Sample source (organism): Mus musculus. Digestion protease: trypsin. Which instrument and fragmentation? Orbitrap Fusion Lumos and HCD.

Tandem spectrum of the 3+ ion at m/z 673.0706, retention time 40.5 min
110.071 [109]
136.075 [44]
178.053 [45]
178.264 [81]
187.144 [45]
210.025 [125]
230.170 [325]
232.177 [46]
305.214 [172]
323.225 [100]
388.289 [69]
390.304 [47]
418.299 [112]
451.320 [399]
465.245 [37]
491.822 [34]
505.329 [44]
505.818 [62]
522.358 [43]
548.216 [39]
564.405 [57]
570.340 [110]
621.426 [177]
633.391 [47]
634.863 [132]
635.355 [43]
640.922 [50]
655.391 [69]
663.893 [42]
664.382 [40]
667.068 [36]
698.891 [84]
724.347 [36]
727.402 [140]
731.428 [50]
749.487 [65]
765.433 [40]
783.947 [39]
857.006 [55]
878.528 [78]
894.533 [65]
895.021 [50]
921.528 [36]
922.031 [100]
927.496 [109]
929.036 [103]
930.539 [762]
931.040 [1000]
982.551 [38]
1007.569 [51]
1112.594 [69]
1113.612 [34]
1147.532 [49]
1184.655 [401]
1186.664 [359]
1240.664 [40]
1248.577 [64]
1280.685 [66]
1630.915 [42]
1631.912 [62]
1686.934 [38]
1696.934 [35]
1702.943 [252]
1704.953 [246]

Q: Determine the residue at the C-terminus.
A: K, that is, lysine.

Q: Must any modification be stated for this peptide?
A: Yes. To be listed: a TMTpro tag on the N-terminus, a TMTpro tag on K1, carbamidomethylation on C2 and a TMTpro tag on K9.

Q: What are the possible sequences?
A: (tmtpro)-K(tmtpro)C(cam)LEEQGLK(tmtpro) 99%

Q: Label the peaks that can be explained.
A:
tag ion	305.214
y1	451.320
b3^2	505.818
y2	564.405
b4^2	570.340
y3	621.426
b5^2	634.863
precursor-18^3	667.068
b6^2	698.891
b7^2	727.402
y4	749.487
b8^2	783.947
y5	878.528
y6	1007.569
y8	1280.685

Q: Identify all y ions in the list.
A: y1, y2, y3, y4, y5, y6 and y8.

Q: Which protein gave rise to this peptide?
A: CTP synthase 1 (Ctps1, P70698), residues 490 to 498.